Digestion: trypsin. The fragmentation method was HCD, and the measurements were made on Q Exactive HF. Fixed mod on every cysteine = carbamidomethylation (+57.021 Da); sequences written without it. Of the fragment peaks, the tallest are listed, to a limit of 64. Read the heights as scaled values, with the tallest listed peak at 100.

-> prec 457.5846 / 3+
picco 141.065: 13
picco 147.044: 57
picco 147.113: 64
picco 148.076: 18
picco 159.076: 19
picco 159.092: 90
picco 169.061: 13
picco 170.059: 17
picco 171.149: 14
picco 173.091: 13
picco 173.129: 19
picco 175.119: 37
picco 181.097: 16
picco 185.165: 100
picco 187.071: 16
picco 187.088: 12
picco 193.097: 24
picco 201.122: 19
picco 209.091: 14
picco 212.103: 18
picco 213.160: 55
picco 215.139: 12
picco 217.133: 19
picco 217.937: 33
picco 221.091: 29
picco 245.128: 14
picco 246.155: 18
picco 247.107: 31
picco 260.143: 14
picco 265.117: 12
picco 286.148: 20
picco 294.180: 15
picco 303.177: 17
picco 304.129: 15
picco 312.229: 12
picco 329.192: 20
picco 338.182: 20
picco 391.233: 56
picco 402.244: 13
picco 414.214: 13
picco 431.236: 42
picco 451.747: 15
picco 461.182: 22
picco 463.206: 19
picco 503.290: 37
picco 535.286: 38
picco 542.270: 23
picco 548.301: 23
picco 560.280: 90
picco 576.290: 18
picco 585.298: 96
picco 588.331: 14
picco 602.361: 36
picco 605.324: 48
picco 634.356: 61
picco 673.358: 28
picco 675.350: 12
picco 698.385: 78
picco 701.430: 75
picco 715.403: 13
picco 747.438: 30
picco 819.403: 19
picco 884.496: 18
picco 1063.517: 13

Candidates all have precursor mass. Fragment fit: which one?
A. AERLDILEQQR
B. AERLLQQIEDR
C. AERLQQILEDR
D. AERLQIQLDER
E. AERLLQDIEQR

A, that is, AERLDILEQQR. Matches among the b and y ions: 7 for A, 1 for B, 1 for C, 1 for D and 2 for E.

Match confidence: 99%
Fragment assignments: a2 at 173.091, y1 at 175.119, y2-NH3 at 286.148, y2 at 303.177, a3 at 329.192, y3 at 431.236, y4-H2O at 542.270, y4 at 560.280, b5 at 585.298, y5 at 673.358, b6 at 698.385